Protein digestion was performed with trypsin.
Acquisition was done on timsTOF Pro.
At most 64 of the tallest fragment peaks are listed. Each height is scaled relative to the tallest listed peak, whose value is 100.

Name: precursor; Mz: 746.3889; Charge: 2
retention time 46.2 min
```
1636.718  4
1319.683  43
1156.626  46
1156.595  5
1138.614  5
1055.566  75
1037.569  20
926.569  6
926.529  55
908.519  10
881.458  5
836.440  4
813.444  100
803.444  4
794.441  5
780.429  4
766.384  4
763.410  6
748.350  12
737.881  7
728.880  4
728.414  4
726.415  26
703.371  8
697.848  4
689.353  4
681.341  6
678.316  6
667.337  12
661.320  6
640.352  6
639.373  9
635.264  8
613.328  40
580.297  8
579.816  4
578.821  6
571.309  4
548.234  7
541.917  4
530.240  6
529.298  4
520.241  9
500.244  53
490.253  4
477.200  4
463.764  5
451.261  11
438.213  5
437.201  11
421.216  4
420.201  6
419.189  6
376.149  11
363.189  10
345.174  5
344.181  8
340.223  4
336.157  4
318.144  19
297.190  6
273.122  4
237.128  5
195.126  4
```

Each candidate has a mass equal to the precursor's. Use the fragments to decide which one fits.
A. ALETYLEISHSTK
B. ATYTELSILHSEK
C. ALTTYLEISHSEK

Candidate B: ATYTELSILHSEK. The counts of b and y ions that match are 0 for A, 13 for B and 2 for C.

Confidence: 99%
Identified fragments: 318.144 -> b3-H2O+ | 336.157 -> b3+ | 344.181 -> int. TEL | 345.174 -> y3-H2O+ | 363.189 -> y3+ | 419.189 -> b4-H2O+ | 437.201 -> b4+ | 463.764 -> y8++ | 500.244 -> y4+ | 548.234 -> b5-H2O+ | 578.821 -> y10++ | 613.328 -> y5+ | 661.320 -> b6-H2O+ | 726.415 -> y6+ | 737.881 -> p-NH3++ | 748.350 -> b7-H2O+ | 813.444 -> y7+ | 908.519 -> y8-H2O+ | 926.529 -> y8+ | 1037.569 -> y9-H2O+ | 1055.566 -> y9+ | 1138.614 -> y10-H2O+ | 1156.626 -> y10+ | 1319.683 -> y11+